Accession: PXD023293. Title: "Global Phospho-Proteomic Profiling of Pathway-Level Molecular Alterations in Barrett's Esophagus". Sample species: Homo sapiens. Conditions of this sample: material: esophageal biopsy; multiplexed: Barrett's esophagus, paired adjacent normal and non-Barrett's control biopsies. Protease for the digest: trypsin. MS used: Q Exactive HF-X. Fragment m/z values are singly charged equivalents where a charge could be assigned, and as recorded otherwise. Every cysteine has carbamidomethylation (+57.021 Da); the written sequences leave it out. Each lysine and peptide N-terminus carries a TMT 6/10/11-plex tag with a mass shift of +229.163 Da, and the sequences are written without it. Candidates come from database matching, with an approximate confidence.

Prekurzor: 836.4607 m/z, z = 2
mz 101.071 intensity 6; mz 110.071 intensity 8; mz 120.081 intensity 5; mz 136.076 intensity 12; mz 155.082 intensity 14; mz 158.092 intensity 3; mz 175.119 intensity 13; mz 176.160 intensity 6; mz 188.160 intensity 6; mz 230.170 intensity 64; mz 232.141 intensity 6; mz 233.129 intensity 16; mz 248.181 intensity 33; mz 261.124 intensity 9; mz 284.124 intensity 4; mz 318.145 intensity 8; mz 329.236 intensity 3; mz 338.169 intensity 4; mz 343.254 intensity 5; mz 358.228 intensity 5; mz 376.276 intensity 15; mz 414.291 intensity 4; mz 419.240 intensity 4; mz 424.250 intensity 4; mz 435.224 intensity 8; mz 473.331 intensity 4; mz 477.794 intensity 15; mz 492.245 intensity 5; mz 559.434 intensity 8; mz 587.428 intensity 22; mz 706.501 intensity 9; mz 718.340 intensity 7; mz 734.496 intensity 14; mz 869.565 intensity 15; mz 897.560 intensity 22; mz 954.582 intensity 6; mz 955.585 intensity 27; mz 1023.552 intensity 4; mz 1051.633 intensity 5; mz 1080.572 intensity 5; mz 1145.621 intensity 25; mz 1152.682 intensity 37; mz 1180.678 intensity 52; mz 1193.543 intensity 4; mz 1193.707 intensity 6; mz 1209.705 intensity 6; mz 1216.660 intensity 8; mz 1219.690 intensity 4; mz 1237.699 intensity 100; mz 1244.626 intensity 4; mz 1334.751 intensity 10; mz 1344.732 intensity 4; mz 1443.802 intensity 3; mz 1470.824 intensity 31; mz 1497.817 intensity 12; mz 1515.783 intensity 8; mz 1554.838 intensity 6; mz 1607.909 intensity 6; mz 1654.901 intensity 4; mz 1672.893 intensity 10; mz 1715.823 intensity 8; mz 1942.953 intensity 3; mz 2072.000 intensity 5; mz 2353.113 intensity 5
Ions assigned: 338.17 y3 +YGV | 435.22 y4 +P | 492.25 y5 +G | 718.34 y7 +PE | 587.43 b1 +K | 734.50 b2 +F | 897.56 b3 +Y | 954.58 b4 +G | 1051.63 b5 +P | 1180.68 b6 +E | 1237.70 b7 +G | 1334.75 b8 +P | 1497.82 b9 +Y | 1554.84 b10 +G | 1219.69 b7-H2O | 559.43 a1 | 706.50 a2 | 869.57 a3 | 1152.68 a6 | 1209.71 a7 | 155.08 int. GP | 233.13 int. PY-CO | 261.12 int. PY | 284.12 int. GPE | 318.15 int. YGP | 120.08 imm(F) | 136.08 imm(Y) | 230.17 cleaved tag
Best hit: KFYGPEGPYGV
Conf.: 99%
Next best: none
Modifications: only the fixed ones; Elemental formula: C75[13C]8H120N14[15N]2O20; Bonds covered: 10 of 10; Source protein: Membrane-associated progesterone receptor component 1 (PGRMC1, O00264); Location: 105-115; Taxon: Homo sapiens; Peptide ends: one end was not made by the enzyme; Stretches of unproven order: none